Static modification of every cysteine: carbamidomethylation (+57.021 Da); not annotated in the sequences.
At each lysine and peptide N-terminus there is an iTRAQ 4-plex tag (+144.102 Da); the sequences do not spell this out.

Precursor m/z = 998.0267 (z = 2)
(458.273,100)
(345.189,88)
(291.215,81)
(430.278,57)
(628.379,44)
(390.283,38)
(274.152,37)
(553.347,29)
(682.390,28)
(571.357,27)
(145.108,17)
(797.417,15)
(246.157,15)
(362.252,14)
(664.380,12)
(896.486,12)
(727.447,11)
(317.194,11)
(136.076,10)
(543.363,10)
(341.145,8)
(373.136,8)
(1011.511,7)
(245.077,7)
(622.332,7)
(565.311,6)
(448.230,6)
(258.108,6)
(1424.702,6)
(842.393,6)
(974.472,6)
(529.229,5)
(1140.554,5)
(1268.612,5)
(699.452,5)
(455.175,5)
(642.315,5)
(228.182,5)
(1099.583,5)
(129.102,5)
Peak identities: b3 (458.273); b2 (345.189); y1 (291.215); a3 (430.278); b5 (628.379); y2 (390.283); b1 (274.152); y3 (553.347); y4 (682.390); b4 (571.357); intact tag (145.108); y5 (797.417); a1 (246.157); y4-H2O (664.380); y6 (896.486); b6 (727.447); a2 (317.194); imm Y (136.076); a4 (543.363); QED internal (373.136); y7 (1011.511); ED internal (245.077); QE internal (258.108); y11 (1424.702); y8 (1140.554); y9 (1268.612); a6 (699.452); b9 (1099.583)
Leading candidate: EALLGVQEDVDEYVK [confident]
Mods: only the fixed ones | Chemical formula: C83[13C]6H143N19[15N]2O30 | Monoisotopic mass: 1994.0452 Da | Cleavages seen: 14 of 14 | Species: Mus musculus | Neutral mass: 1994.039 Da | Residues whose order the peaks leave open: none

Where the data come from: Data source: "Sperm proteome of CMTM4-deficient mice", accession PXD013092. The sample under study is from Mus musculus. The sample: material: sperm; itraq mix: Cmtm4 knockout and wild type. Digestion of the proteins employed trypsin. Instrument used: Q Exactive.